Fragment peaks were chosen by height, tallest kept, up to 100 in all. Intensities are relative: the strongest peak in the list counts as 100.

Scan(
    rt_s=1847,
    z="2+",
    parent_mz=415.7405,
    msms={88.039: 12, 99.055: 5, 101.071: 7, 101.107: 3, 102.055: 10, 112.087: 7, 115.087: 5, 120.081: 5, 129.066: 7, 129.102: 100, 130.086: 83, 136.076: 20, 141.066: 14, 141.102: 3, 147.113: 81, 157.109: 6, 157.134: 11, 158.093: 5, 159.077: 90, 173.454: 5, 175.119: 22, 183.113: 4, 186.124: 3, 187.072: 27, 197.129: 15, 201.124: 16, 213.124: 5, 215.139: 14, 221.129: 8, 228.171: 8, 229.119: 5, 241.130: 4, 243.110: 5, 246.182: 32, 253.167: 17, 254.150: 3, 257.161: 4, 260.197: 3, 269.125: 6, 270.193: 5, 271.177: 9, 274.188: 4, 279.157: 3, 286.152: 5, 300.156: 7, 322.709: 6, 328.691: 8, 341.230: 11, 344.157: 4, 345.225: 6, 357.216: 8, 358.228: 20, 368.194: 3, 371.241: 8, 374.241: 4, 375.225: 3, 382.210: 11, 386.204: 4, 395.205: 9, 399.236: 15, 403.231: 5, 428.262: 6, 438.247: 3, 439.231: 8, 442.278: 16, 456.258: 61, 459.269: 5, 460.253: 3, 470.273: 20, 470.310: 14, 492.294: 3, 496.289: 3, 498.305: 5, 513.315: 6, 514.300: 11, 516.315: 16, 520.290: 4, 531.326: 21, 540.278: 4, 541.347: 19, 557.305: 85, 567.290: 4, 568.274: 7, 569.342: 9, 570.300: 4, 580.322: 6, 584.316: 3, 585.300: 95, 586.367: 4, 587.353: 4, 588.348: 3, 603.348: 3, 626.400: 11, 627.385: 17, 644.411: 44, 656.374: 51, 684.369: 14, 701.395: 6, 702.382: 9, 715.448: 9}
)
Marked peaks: 147.113 = y1 | 246.182 = y2 | 375.225 = y3 | 531.326 = y4 | 644.411 = y5 | 322.709 = y5(2+) | 715.448 = y6 | 358.228 = y6(2+) | 187.072 = b2 | 300.156 = b3 | 456.258 = b4 | 585.300 = b5 | 684.369 = b6 | 129.102 = y1-H2O | 130.086 = y1-NH3 | 228.171 = y2-H2O | 357.216 = y3-H2O | 513.315 = y4-H2O | 514.300 = y4-NH3 | 257.161 = y4-H2O(2+) | 626.400 = y5-H2O | 627.385 = y5-NH3 | 438.247 = b4-H2O | 439.231 = b4-NH3 | 567.290 = b5-H2O | 568.274 = b5-NH3 | 88.039 = a1 | 159.077 = a2 | 428.262 = a4 | 557.305 = a5 | 656.374 = a6 | 201.124 = internal EV-CO | 229.119 = internal EV | 270.193 = internal LR | 286.152 = internal RE | 341.230 = internal ALR | 399.236 = internal LRE | 470.273 = internal ALRE | 498.305 = internal LREV | 101.107 = immonium K | 102.055 = immonium E | 112.087 = immonium R-NH3
Likeliest peptide: DALREVK
Estimated probability: 99%
PTMs: none
Theoretical neutral mass: 829.4658 Da
Precursor error: +0.8 ppm
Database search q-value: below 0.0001
Protein match: Signal recognition particle protein (ffh, D5RDD1)
Residues: 29-35
Taxon: Fusobacterium nucleatum

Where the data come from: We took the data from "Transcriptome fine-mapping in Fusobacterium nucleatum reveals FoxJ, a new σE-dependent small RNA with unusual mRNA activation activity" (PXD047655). Biological source: Fusobacterium nucleatum subsp. nucleatum ATCC 23726. Conditions of this sample: strain: ATCC 23726; material: cells; genome: NZ_CP028109.1. Digest: trypsin. MS2 spectra: HCD, acquired on Orbitrap Fusion.